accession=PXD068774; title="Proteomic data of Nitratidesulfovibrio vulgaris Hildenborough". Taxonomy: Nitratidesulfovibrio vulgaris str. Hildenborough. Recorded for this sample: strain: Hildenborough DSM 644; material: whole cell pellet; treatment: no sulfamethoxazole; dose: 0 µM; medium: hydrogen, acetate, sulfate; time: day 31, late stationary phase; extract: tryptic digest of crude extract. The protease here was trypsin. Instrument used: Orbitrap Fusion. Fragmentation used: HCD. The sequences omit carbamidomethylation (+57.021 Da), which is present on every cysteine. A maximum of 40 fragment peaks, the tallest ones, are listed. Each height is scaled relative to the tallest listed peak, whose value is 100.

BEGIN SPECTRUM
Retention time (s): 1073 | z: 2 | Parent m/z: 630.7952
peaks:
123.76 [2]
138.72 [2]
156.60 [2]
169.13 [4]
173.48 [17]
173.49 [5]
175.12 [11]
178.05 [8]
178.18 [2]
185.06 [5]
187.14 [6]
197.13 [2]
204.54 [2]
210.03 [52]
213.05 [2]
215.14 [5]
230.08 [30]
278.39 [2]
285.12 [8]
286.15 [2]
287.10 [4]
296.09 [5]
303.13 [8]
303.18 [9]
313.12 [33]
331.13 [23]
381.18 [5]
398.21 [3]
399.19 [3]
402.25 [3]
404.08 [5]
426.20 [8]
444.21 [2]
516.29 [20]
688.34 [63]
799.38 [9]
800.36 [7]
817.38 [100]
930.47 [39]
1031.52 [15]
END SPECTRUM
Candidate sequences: {"DNTLEGDNVQR": 0.99}
Molecular formula: C49H81N17O22 | Mass error: +1.3 ppm | Cleavages seen: 8 of 10 | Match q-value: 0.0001 | Species: Nitratidesulfovibrio vulgaris | Stretches of unproven order: D1-N2, G6-D7
Ion assignments:
y1: 175.12
y2: 303.18
y3: 402.25
y4: 516.29
y6: 688.34
y7: 817.38
y8: 930.47
y9: 1031.52
b2: 230.08
b3: 331.13
b4: 444.21
y2-NH3: 286.15
y7-H2O: 799.38
y7-NH3: 800.36
b2-NH3: 213.05
b3-H2O: 313.12
b4-H2O: 426.20
a3: 303.13
TL-CO internal: 187.14
TL-H2O internal: 197.13
TL internal: 215.14
GDN internal: 287.10